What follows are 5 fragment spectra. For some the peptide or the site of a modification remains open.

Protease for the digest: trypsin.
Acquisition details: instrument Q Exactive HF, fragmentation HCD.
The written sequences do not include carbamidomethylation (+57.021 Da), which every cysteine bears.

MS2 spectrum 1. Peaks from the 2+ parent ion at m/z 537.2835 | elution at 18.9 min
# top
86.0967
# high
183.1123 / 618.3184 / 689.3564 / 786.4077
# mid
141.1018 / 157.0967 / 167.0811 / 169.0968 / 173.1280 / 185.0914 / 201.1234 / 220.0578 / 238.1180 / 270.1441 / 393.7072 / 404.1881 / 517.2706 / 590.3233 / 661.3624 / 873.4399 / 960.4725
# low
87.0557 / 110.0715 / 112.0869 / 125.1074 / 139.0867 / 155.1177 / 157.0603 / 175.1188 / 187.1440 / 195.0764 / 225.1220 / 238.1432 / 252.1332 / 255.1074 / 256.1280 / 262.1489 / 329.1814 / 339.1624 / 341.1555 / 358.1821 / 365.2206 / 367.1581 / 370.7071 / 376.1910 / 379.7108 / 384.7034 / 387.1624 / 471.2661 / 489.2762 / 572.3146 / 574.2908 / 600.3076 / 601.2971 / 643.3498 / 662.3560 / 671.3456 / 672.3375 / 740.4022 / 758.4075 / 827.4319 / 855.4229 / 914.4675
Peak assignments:
* 175.1188 = y_1 +R
* 262.1489 = y_2 +S
* 574.2908 = y_5 +SQP
* 873.4399 = y_8 +AVE
* 960.4725 = y_9 +S
* 201.1234 = b_2 +IS
* 855.4229 = y_8-H2O
* 183.1123 = b_2-H2O
* 173.1280 = a_2
* 86.0967 = imm L/I
* 112.0869 = imm R-NH3
Candidate: ISAVESQPSR, about even

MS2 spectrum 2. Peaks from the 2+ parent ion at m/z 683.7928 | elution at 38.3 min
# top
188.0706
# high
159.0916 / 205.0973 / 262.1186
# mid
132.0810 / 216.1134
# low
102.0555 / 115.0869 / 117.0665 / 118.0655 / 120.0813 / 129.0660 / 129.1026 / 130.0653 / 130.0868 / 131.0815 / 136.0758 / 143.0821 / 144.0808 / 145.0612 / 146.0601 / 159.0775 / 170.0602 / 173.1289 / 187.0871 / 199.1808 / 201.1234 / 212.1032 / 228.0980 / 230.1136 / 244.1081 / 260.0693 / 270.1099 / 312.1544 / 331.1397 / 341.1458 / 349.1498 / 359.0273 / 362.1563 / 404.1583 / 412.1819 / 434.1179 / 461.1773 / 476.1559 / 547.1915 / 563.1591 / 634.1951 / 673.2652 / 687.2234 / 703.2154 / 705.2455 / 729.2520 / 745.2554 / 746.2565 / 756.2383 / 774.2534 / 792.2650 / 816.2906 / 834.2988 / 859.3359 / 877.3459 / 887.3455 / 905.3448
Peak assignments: no ion series assigned
Candidate: no reliable match

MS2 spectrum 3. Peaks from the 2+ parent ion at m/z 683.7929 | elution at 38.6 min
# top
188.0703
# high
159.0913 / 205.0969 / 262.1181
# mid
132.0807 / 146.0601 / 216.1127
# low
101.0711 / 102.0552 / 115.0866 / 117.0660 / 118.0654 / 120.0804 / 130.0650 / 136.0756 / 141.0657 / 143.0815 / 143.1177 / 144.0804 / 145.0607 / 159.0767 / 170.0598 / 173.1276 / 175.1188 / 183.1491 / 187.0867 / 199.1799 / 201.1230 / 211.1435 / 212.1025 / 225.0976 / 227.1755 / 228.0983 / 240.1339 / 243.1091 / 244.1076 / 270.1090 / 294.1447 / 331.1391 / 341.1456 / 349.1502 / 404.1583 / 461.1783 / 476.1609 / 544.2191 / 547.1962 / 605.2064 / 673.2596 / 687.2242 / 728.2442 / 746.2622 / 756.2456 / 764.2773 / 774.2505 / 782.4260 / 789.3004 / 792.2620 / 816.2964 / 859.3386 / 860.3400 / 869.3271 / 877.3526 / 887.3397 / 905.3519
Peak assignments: no ion series assigned
Candidate: no confident match

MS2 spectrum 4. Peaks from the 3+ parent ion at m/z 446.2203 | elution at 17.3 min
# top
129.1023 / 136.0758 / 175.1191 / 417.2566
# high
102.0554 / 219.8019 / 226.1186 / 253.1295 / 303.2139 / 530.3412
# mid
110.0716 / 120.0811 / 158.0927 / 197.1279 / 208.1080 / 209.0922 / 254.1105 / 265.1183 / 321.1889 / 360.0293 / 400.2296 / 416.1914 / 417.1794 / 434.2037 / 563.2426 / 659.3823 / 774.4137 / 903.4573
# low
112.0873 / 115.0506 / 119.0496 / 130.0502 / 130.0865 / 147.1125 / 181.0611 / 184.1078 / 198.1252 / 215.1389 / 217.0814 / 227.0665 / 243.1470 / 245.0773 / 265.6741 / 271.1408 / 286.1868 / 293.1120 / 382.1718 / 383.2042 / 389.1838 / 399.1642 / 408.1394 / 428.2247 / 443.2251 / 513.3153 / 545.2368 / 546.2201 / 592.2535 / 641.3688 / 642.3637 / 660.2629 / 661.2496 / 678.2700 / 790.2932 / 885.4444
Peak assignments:
* 175.1191 = y_1 +R
* 659.3823 = y_5
* 774.4137 = y_6 +D
* 563.2426 = b_4
* 678.2700 = b_5 +D
* 158.0927 = y_1-NH3
* 641.3688 = y_5-H2O
* 321.1889 = y_5-H2O^2+
* 545.2368 = b_4-H2O
* 546.2201 = b_4-NH3
* 660.2629 = b_5-H2O
* 661.2496 = b_5-NH3
* 102.0554 = imm E
* 110.0716 = imm H
* 112.0873 = imm R-NH3
Candidate: KHHCDLEELR, less likely

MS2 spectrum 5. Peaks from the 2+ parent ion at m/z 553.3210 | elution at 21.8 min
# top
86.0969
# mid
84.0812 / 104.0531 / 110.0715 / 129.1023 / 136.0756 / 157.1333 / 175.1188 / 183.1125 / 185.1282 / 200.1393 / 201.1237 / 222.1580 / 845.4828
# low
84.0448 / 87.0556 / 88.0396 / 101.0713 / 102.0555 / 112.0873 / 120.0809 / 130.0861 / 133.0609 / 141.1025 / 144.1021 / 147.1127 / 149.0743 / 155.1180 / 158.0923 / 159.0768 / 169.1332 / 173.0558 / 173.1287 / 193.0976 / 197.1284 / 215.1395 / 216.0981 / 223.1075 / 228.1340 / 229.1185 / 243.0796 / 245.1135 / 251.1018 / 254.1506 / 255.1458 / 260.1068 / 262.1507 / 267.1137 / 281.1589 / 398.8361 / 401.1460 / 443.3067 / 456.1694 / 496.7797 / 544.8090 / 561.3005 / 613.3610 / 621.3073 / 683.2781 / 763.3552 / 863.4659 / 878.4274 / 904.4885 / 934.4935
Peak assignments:
* 175.1188 = y_1 +R
* 496.7797 = y_8^2+
* 185.1282 = b_2 +LA
* 158.0923 = y_1-NH3
* 904.4885 = y_7-NH3
* 281.1589 = b_3-H2O
* 157.1333 = a_2
* 544.8090 = prec-NH3^2+
* 84.0448 = imm E-H2O
* 84.0812 = imm K-NH3
* 86.0969 = imm L/I
* 87.0556 = imm N
* 102.0555 = imm E
* 112.0873 = imm R-NH3
* 136.0756 = imm Y
Candidate: LANYLEKVR, less likely